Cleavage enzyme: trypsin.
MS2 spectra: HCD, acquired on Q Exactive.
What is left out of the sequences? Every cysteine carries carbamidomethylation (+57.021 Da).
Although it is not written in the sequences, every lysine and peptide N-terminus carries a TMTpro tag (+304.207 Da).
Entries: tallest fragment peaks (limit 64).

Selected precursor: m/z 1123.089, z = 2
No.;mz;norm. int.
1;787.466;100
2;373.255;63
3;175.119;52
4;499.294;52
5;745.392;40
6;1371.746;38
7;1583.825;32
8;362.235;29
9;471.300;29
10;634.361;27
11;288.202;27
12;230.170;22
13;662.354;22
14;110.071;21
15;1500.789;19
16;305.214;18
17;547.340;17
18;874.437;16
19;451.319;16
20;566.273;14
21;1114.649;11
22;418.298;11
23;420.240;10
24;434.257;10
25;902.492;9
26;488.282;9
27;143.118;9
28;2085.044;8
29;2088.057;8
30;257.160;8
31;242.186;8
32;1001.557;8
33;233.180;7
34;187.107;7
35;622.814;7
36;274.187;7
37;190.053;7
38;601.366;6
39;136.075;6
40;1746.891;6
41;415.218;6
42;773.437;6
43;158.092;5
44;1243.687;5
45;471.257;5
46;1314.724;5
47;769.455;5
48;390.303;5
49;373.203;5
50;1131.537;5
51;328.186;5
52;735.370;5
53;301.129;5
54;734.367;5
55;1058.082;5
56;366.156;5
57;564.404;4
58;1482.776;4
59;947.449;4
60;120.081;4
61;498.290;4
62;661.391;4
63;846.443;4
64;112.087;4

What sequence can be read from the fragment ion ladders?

The precursor ion at m/z 1123.089 carries charge 2+, so its neutral mass is 2244.163 Da.

We read the y series from the C-terminus, starting from water plus a proton (19.018):
y1 175.119: +156.101 = R
y2 274.187: +99.068 = V
y3 373.255: +99.068 = V
y4 488.282: +115.027 = D
y5 601.366: +113.084 = L/I
y7 787.466: +186.100 = a gap consistent with S + V
y8 902.492: +115.026 = D
y9 1001.557: +99.065 = V
y10 1114.649: +113.092 = L/I
y11 1243.687: +129.038 = E
y12 1314.724: +71.037 = A
y13 1371.746: +57.022 = G
y14 1500.789: +129.043 = E
y15 1583.825: +83.036 = T(-18.01)
y16 1746.891: +163.066 = Y
The last y ion falls 498.28 short of MH+, which corresponds to a gap consistent with G + H, after taking off the terminal +304.21

b ladder (N-terminus first), start = proton (1.007):
b1 362.235: +361.228 = G with the terminal +304.21
b2 499.294: +137.059 = H
b3 662.354: +163.060 = Y
b4 745.392: +83.038 = T(-18.01)
b5 874.437: +129.045 = E
b(n) 1131.537: +257.100 = a gap consistent with A + W, or C(+57.02) + P, or E + Q

So far the sequence reads GHYT(-18.01)EGAELVD<gap 186.100>LDVVR, with masses in place of the unread parts. L = Leu or Ile.

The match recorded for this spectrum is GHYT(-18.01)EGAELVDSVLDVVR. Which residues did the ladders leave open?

186.100 Da is SV, whose residues add up to 186.100.
Calculated mass 2244.171 Da; observed 2244.163 Da.

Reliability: highly likely, 90%
Fragment annotation:
mz,ion
787.47,y7
373.26,y3
175.12,y1
499.29,b2
745.39,b4
1371.75,y13
1583.83,y15
362.24,b1
471.30,a2
634.36,a3
662.35,b3
110.07,imm(H)
1500.79,y14
305.21,intact tag
874.44,b5
1114.65,y10
902.49,y8
488.28,y4
257.16,y2-NH3
1001.56,y9
187.11,internal SV
622.81,b9 2+
274.19,y2
601.37,y5
136.08,imm(Y)
1746.89,y16
415.22,internal LVDS
158.09,y1-NH3
1243.69,y11
471.26,y4-NH3
1314.72,y12
769.46,y7-H2O
1131.54,b8
328.19,internal LVD
301.13,internal HY
1482.78,y14-H2O
846.44,a5
112.09,imm(R-NH3)